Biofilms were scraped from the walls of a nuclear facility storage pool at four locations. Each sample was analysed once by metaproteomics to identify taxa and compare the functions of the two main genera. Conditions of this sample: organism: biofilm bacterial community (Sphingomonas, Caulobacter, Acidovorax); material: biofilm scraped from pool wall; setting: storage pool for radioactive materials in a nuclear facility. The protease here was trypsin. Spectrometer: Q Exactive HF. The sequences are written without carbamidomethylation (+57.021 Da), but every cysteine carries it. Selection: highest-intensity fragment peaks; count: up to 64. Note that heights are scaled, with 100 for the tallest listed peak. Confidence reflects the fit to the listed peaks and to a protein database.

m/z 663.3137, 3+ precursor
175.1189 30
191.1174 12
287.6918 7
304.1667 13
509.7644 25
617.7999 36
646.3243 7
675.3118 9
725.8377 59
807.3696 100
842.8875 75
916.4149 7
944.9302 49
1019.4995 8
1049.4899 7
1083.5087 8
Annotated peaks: y1+ +R 175.1189, y8++ 509.7644, y10++ +TD 617.7999, y11++ +D 675.3118, y12++ +T 725.8377, y13++ +Y 807.3696, y14++ +A 842.8875, y15++ +F 916.4149, y16++ +G 944.9302, b3+ +VGF 304.1667
Leading candidate: VGFAYTDTDRQNYNPAR
Chance of being right: 0.99
Runners-up: none found
Monoisotopic mass: 1986.9184 Da
Share of listed intensity explained: 89%
Backbone bonds with an ion: 9 of 16
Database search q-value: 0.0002
Measured neutral mass: 1986.919 Da
Order not shown by the fragments: T8-D9, R10-A16